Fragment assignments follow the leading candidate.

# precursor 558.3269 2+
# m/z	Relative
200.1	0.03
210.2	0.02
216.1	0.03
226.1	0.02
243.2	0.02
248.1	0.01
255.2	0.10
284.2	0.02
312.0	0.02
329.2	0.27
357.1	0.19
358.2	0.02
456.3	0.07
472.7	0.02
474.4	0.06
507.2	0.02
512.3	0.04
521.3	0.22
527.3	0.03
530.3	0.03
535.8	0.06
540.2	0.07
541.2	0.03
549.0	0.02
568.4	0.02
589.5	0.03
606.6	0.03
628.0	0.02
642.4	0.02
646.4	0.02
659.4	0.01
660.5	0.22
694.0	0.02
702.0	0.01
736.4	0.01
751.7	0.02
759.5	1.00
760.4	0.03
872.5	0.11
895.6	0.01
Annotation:
| m/z | ion |
|---|---|
| 474.4 | y_4+ |
| 589.5 | y_5+ |
| 660.5 | y_6+ |
| 759.5 | y_7+ |
| 872.5 | y_8+ |
| 357.1 | b_2+ |
| 456.3 | b_3+ |
| 527.3 | b_4+ |
| 216.1 | a_1+ |
| 329.2 | a_2+ |
| 358.2 | b_2+ isotope |
| 760.4 | y_7+ isotope |
Rank 1: (+57.02)-WLVADLLTK
ID confidence: 90%
Calculated mass: 1114.6386 Da
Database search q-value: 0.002
Species: Staphylococcus aureus
Residues whose order the peaks leave open: L6-K9

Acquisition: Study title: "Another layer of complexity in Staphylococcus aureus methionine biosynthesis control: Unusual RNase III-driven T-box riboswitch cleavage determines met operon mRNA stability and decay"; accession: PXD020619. Sample: Staphylococcus aureus subsp. aureus str. Newman. The digestion used trypsin. The experiment used CID for fragmentation. Low-resolution MS/MS; allow 0.5 m/z on fragment masses.